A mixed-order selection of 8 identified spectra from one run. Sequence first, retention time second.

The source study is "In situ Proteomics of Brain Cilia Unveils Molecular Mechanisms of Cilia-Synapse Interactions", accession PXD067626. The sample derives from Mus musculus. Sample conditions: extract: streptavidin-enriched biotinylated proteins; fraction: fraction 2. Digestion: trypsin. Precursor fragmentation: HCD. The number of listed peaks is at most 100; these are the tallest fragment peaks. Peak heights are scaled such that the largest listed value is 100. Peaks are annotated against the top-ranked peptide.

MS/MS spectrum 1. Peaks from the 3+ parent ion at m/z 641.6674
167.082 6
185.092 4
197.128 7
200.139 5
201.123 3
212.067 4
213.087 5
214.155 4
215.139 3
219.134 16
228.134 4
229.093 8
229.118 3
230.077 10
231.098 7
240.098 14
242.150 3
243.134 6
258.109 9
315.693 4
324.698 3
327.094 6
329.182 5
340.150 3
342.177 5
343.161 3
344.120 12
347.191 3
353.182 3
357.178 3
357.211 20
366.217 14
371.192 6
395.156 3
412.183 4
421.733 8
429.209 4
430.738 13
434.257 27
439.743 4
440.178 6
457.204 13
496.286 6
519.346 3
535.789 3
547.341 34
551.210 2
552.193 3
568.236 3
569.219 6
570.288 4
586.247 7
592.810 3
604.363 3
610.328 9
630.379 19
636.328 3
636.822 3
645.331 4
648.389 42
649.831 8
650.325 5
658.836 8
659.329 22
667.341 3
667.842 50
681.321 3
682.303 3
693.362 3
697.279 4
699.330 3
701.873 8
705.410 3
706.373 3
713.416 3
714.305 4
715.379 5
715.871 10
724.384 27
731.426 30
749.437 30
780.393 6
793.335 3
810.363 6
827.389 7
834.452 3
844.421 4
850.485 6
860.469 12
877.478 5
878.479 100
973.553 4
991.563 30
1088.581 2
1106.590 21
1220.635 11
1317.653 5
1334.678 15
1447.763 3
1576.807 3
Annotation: y2 +IS at 219.134, y3 +Q at 347.191, b1 +(tmtpro)-E at 434.257, b2 +L at 547.341, b3 +T at 648.389, b4 +T at 749.437, b5 +E at 878.479, b6 +I at 991.563, b7 +D at 1106.590, b8 +N at 1220.635, b9 +N at 1334.678, b10 +I at 1447.763, b11 +E at 1576.807, y2-H2O at 201.123, y3-H2O at 329.182, b3-H2O at 630.379, b4-H2O at 731.426, b5-H2O at 860.469, b6-H2O at 973.553, b7-H2O at 1088.581, b9-NH3 at 1317.653, a2 at 519.346, a5 at 850.485, internal LT-H2O at 197.128, internal NI-CO at 200.139, internal TE-H2O at 213.087, internal QI-CO at 214.155, internal LT at 215.139, internal NI at 228.134, internal NN at 229.093, internal ID at 229.118, internal DN at 230.077, internal TE at 231.098, internal EQ-H2O at 240.098, internal QI at 242.150, internal EI at 243.134, internal EQ at 258.109, internal NNI at 342.177, internal IDN at 343.161, internal DNN at 344.120, internal IEQ-H2O at 353.182, internal NIE at 357.178, internal IEQ at 371.192, internal IDNN at 457.204
Rank 1: (tmtpro)-ELTTEIDNNIEQIS, probability 99%
RT (min): 72.8

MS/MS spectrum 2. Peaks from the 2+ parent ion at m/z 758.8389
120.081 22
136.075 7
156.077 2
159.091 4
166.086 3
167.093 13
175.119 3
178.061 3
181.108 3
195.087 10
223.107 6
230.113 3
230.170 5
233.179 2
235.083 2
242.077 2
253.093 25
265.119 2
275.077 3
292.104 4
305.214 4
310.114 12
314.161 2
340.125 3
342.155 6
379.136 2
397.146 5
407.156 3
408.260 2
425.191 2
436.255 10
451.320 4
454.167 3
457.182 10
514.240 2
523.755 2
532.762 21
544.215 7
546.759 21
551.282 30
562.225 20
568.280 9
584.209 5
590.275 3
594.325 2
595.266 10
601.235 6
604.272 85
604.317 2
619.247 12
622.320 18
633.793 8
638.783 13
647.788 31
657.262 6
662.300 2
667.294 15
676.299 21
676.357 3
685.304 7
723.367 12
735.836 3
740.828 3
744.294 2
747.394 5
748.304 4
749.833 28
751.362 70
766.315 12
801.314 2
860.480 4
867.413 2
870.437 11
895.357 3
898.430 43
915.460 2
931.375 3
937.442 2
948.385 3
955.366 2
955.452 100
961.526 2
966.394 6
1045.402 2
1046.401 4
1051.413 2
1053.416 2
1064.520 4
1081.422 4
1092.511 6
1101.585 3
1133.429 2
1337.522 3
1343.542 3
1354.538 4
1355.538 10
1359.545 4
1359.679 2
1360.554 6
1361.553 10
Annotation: y1 +F at 166.086, y2 +G at 223.107, y5 +HDS at 562.225, y6 +G at 619.247, y7 +F at 766.315, y8 +E at 895.357, y9 +A at 966.394, y10 +D at 1081.422, b1 +(tmtpro)-M at 436.255, b2 +D at 551.282, b3 +A at 622.320, b4 +E at 751.362, b5 +F at 898.430, b6 +G at 955.452, b7 +H at 1092.511, b7++ at 546.759, b8++ +D at 604.272, b9++ +S at 647.788, b10++ +G at 676.299, y4-H2O at 407.156, y5-H2O at 544.215, y6-H2O at 601.235, y7-H2O at 748.304, y9-H2O at 948.385, b6-H2O at 937.442, b8-H2O++ at 595.266, b9-H2O++ at 638.783, b10-H2O++ at 667.294, a1 at 408.260, a3 at 594.325, a4 at 723.367, a5 at 870.437, a7 at 1064.520, precursor-H2O++ at 749.833, internal GH-CO at 167.093, internal GH at 195.087, internal HD at 253.093, internal GHD at 310.114, internal HDS at 340.125, internal FGH at 342.155, internal GHDS at 397.146, internal FGHD at 457.182, immonium F at 120.081, cleaved tag at 305.214
Rank 1: (tmtpro)-MDAEFGHDSGF, probability 99%
RT (min): 61.1

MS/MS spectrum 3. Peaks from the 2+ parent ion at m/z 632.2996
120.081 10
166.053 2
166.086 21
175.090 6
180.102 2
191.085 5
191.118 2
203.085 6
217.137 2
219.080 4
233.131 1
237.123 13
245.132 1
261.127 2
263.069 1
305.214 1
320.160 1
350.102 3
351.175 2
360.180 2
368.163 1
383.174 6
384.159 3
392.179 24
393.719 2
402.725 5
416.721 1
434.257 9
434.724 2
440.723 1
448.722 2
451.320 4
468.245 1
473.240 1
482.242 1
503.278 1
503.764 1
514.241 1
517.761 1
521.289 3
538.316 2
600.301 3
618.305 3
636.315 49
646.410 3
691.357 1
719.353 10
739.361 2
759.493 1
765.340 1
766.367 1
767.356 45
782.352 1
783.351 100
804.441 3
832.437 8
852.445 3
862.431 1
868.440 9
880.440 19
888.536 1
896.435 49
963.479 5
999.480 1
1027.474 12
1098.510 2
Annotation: y1 +F at 166.086, y2 +A at 237.123, y3 +M at 368.163, b1 +(tmtpro)-E at 434.257, b2 +S at 521.289, b3 +D at 636.315, b4 +M(ox) at 783.351, b5 +I at 896.435, b6 +M at 1027.474, b7 +A at 1098.510, b2-H2O at 503.278, b3-H2O at 618.305, b4-CH4SO at 719.353, b4-H2O at 765.340, b5-CH4SO at 832.437, b6-CH4SO at 963.479, a5 at 868.440, a6 at 999.480, precursor-CH4SO++ at 600.301, internal MA-CO at 175.090, internal MA at 203.085, internal IM-CO at 217.137, internal M(ox)I-CO at 233.131, internal IM at 245.132, internal M(ox)I at 261.127, internal DM(ox) at 263.069, internal SDM(ox) at 350.102, immonium F at 120.081, cleaved tag at 305.214
Rank 1: (tmtpro)-ESDM(ox)IMAF, probability 90%; (tmtpro)-ESDMIM(ox)AF, probability 5%
Same sequence; the site is what is uncertain.
RT (min): 68.8

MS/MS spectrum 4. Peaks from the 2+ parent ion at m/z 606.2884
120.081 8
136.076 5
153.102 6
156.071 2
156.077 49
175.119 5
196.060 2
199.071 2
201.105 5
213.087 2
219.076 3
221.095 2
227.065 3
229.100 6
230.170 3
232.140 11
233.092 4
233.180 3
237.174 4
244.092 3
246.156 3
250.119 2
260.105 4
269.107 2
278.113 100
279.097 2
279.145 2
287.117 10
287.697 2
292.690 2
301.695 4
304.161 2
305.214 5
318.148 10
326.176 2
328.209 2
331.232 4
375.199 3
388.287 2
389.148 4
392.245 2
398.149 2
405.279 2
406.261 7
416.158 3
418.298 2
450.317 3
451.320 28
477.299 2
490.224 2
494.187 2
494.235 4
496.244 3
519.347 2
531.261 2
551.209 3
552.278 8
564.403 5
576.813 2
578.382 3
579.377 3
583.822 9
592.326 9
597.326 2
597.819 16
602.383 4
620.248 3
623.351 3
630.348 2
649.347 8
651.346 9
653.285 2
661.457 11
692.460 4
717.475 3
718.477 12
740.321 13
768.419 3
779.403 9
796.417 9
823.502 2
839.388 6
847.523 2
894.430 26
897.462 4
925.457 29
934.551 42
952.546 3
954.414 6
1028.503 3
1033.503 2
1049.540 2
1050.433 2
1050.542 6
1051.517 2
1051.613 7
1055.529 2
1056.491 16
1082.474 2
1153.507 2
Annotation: y1 +H at 156.077, y2 +M at 287.117, y3 +E at 416.158, y5 +GF at 620.248, b1 +(tmtpro)-T at 406.261, b2 +A at 477.299, b3 +D at 592.326, b4 +G at 649.347, b5 +F at 796.417, b6 +E at 925.457, b7 +M at 1056.491, y2-H2O at 269.107, y3-H2O at 398.149, a5 at 768.419, a6 at 897.462, a7 at 1028.503, internal ADG at 244.092, immonium F at 120.081, cleaved tag at 305.214
Rank 1: (tmtpro)-TADGFEMH, probability 99%
RT (min): 33.5

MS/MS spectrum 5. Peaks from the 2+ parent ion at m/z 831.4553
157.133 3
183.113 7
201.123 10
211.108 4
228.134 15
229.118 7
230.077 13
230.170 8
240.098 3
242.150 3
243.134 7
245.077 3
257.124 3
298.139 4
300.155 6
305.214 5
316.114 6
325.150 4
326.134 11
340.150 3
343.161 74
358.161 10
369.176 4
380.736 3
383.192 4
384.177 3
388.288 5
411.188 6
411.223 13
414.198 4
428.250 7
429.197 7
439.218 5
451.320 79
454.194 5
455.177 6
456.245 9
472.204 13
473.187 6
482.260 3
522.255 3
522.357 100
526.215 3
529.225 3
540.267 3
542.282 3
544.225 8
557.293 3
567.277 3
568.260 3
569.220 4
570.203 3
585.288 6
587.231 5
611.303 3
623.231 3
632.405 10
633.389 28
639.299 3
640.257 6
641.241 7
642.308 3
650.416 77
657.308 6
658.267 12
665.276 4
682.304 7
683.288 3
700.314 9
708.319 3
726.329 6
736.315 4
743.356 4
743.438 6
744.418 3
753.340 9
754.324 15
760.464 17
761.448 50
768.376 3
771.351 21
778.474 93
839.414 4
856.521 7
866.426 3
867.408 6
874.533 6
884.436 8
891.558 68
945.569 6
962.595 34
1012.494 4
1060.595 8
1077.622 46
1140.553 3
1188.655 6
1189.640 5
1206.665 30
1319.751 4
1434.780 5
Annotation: y1 +K(tmtpro) at 451.320, y2 +A at 522.357, y3 +Q at 650.416, y4 +Q at 778.474, y5 +L at 891.558, y6 +A at 962.595, y7 +D at 1077.622, y8 +E at 1206.665, y9 +L at 1319.751, y10 +D at 1434.780, b2 +LN at 228.134, b3 +D at 343.161, b4 +L at 456.245, b5 +E at 585.288, b6 +D at 700.314, b7 +A at 771.351, b8 +L at 884.436, b9 +Q at 1012.494, b10 +Q at 1140.553, y3-H2O at 632.405, y3-NH3 at 633.389, y4-H2O at 760.464, y4-NH3 at 761.448, y5-NH3 at 874.533, y6-NH3 at 945.569, y7-NH3 at 1060.595, y8-H2O at 1188.655, y8-NH3 at 1189.640, b2-NH3 at 211.108, b3-H2O at 325.150, b3-NH3 at 326.134, b4-NH3 at 439.218, b5-H2O at 567.277, b5-NH3 at 568.260, b6-H2O at 682.304, b6-NH3 at 683.288, b7-H2O at 753.340, b7-NH3 at 754.324, b8-H2O at 866.426, b8-NH3 at 867.408, a4 at 428.250, a5 at 557.293, a7 at 743.356, internal DL-CO at 201.123, internal DL at 229.118, internal ND at 230.077, internal LQ at 242.150, internal LE at 243.134, internal ED at 245.077, internal QQ at 257.124, internal DAL at 300.155, internal EDA at 316.114, internal DLE-H2O at 340.150, internal DLE at 358.161, internal LEDA at 429.197, internal NDLE at 472.204, internal DLED at 473.187, cleaved tag at 305.214
Rank 1: LNDLEDALQQAK(tmtpro), probability 99%
RT (min): 64.2

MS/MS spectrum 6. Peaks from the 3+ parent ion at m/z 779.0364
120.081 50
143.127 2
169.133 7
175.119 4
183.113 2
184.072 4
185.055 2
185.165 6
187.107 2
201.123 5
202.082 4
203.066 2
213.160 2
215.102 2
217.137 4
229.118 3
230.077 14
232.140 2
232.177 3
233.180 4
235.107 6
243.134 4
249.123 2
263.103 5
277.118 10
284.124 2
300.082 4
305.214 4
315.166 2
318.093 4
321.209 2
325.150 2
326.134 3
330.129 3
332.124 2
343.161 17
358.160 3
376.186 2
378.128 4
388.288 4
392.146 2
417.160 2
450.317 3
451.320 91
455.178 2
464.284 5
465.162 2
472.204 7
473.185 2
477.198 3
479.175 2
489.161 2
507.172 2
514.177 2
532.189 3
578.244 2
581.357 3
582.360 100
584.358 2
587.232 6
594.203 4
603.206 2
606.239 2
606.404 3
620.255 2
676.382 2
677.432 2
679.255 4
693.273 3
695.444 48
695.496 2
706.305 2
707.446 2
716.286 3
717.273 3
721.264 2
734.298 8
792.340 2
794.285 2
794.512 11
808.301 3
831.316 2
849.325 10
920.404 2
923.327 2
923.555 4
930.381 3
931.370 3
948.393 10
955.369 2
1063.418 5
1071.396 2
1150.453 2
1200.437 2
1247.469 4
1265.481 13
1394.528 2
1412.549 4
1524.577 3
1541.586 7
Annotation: y1 +K(tmtpro) at 451.320, y2 +M at 582.360, y3 +L at 695.444, y4 +V at 794.512, y5 +E at 923.555, b2 +ND at 230.077, b3 +L at 343.161, b4 +E at 472.204, b5 +D at 587.232, b6 +F at 734.298, b7 +D at 849.325, b8 +V at 948.393, b9 +D at 1063.418, b10 +S at 1150.453, b11 +D at 1265.481, b12 +F at 1412.549, b13 +E at 1541.586, y3-H2O at 677.432, b3-H2O at 325.150, b3-NH3 at 326.134, b4-NH3 at 455.178, b6-H2O at 716.286, b6-NH3 at 717.273, b7-H2O at 831.316, b8-H2O at 930.381, b8-NH3 at 931.370, b11-H2O at 1247.469, b12-H2O at 1394.528, b13-NH3 at 1524.577, a2 at 202.082, a3 at 315.166, a6 at 706.305, a8 at 920.404, internal DS-H2O at 185.055, internal VL-CO at 185.165, internal DV-CO at 187.107, internal DL-CO at 201.123, internal DS at 203.066, internal VL at 213.160, internal DV at 215.102, internal DL at 229.118, internal DF-CO at 235.107, internal LE at 243.134, internal FE-CO at 249.123, internal DF at 263.103, internal FE at 277.118, internal DSD-H2O at 300.082, internal DSD at 318.093, internal DVD at 330.129, internal DLE at 358.160, internal FEV at 376.186, internal DFD at 378.128, internal EDF at 392.146, internal DVDS at 417.160, internal DSDF at 465.162, internal DLED at 473.185, internal DFDV at 477.198, internal SDFE at 479.175, internal EDFD at 507.172, immonium F at 120.081, cleaved tag at 305.214
Rank 1: NDLEDFDVDSDFEVLMK(tmtpro), probability 99%
RT (min): 81.0

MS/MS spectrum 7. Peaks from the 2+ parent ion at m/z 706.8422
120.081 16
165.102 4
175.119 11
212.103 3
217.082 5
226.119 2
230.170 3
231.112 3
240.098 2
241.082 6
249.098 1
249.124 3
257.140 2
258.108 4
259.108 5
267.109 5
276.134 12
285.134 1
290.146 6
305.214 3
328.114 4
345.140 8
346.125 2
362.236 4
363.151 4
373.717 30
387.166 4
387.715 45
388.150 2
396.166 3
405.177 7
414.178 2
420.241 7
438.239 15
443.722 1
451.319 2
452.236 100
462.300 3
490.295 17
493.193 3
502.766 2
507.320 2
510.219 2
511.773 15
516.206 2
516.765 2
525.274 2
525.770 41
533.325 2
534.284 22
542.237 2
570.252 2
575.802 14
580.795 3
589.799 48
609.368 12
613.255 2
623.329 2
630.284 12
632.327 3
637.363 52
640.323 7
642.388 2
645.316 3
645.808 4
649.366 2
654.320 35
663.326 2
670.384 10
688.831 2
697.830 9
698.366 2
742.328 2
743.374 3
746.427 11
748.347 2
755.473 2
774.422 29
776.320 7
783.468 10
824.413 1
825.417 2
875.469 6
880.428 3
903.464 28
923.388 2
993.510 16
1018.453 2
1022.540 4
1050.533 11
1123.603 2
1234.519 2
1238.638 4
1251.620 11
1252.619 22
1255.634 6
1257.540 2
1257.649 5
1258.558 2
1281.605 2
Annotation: y3 +QES at 363.151, y4 +F at 510.219, y6 +HE at 776.320, y7 +F at 923.388, b1 +(tmtpro)-G at 362.236, b2 +Q at 490.295, b3 +F at 637.363, b4 +H at 774.422, b4++ at 387.715, b5 +E at 903.464, b5++ at 452.236, b6 +F at 1050.533, b6++ at 525.770, b7++ +Q at 589.799, b8++ +E at 654.320, y2-H2O at 217.082, y3-H2O at 345.140, y3-NH3 at 346.125, y4-NH3 at 493.193, b5-NH3++ at 443.722, b6-H2O++ at 516.765, b7-H2O++ at 580.795, b8-H2O++ at 645.316, b8-NH3++ at 645.808, a2 at 462.300, a3 at 609.368, a4 at 746.427, a5 at 875.469, a6 at 1022.540, precursor-H2O++ at 697.830, internal QE-H2O at 240.098, internal HE-H2O at 249.098, internal FH-CO at 257.140, internal QE at 258.108, internal HE at 267.109, internal QF at 276.134, internal FH at 285.134, internal EFQ-H2O at 387.166, internal FHE-H2O at 396.166, internal EFQ at 405.177, internal FHE at 414.178, internal QFHE at 542.237, immonium F at 120.081, cleaved tag at 305.214
Rank 1: (tmtpro)-GQFHEFQES, probability 99%
RT (min): 35.6

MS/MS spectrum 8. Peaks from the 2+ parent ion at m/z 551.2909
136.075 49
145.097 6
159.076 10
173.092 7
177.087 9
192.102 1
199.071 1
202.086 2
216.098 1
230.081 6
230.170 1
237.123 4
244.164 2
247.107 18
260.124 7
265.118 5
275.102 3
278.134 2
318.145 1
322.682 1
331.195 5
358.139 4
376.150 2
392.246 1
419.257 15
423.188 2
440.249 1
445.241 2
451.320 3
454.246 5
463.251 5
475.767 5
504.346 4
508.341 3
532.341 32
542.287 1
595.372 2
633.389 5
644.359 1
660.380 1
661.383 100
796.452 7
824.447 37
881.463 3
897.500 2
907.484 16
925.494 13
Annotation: y2 +AS at 177.087, y3 +T at 278.134, b1 +(tmtpro)-N at 419.257, b2 +L at 532.341, b3 +E at 661.383, b4 +Y at 824.447, b5 +T at 925.494, y2-H2O at 159.076, y3-H2O at 260.124, y4-H2O at 423.188, b3-NH3 at 644.359, b5-H2O at 907.484, a2 at 504.346, a3 at 633.389, a4 at 796.452, a5 at 897.500, precursor-H2O++ at 542.287, internal TA-CO at 145.097, internal TA at 173.092, internal YT-CO at 237.123, internal YT-H2O at 247.107, internal YT at 265.118, immonium Y at 136.075
Rank 1: (tmtpro)-NLEYTAS, probability 98%
RT (min): 32.3